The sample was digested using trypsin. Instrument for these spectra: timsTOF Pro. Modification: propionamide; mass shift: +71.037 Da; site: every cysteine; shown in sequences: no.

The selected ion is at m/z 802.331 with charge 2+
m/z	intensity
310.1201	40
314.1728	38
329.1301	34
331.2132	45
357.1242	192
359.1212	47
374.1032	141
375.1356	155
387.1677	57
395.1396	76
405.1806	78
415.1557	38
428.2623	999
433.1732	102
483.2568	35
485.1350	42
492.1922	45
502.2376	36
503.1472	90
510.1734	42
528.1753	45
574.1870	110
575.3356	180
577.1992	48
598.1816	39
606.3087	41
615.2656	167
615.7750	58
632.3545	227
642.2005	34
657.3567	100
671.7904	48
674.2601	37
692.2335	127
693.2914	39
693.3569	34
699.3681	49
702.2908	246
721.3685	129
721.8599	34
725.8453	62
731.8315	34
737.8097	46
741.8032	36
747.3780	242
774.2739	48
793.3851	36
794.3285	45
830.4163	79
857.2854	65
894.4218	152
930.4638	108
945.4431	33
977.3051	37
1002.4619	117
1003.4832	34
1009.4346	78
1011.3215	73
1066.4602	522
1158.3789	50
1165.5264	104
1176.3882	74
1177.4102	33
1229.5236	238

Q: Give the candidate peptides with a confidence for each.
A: EACYGDM[Oxidation]DGFPGVR
Certainty: 99%

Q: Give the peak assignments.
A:
331.2132,y3
428.2623,y4
575.3356,y5
632.3545,y6
747.3780,y7
894.4218,y8
1009.4346,y9
1066.4602,y10
1229.5236,y11
615.2656,y11²⁺
702.2908,y12²⁺
737.8097,y13²⁺
375.1356,b3
857.2854,b7
1176.3882,b10
830.4163,y8-CH4SO
945.4431,y9-CH4SO
1002.4619,y10-CH4SO
1165.5264,y11-CH4SO
693.2914,y12-H2O²⁺
357.1242,b3-H2O
577.1992,b5-H2O
692.2335,b6-H2O
1011.3215,b9-H2O
1158.3789,b10-H2O
395.1396,CYG internal

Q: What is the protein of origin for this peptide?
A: Brevican core protein (BCAN, Q96GW7), residues 222 to 235.

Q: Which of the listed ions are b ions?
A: b3, b7 and b10.